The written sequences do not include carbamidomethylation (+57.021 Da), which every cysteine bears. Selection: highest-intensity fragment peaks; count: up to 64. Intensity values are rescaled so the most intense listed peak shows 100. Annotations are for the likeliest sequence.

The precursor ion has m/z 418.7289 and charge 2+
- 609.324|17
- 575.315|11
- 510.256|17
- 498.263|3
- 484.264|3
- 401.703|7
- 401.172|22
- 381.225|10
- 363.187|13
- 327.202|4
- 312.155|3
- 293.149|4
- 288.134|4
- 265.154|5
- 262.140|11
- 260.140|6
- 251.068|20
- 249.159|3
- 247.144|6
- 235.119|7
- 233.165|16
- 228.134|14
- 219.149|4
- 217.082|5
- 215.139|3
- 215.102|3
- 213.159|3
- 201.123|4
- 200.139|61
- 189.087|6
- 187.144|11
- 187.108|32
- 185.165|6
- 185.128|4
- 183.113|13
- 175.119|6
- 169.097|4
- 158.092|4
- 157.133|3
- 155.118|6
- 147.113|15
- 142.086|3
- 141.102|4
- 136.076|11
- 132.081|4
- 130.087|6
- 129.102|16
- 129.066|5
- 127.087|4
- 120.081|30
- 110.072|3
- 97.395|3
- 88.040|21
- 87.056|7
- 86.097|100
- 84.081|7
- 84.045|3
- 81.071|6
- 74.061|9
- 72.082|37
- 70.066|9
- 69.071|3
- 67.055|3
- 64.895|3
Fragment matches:
y1+: 147.113
y2+: 262.140
y3+: 363.187
y4+: 510.256
y5+: 609.324
b2+: 228.134
b3+: 327.202
b5+: 575.315
y1-H2O+: 129.102
y1-NH3+: 130.087
a1+: 87.056
a2+: 200.139
LV-CO internal: 185.165
TD-CO internal: 189.087
LV internal: 213.159
TD internal: 217.082
VF-CO internal: 219.149
VF internal: 247.144
immonium V: 72.082
immonium T: 74.061
immonium K-NH3: 84.081
immonium L/I: 86.097
immonium D: 88.040
immonium F: 120.081
Peptide call: NLVFTDK, probability 0.99
Mods: none | Matched intensity: 61% | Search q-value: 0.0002 | From protein: alpha-L-fucosidase (PLOB_00014814, A0ABN8NJZ6) | Organism: Porites lobata

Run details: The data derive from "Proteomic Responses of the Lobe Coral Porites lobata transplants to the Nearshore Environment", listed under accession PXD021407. Origin (species): Porites lobata. Sample details: material: coral fragment; extract: host S9 post-mitochondrial protein fraction, tryptic digest. The peptides come from proteins digested with trypsin. Acquired on Q Exactive with HCD.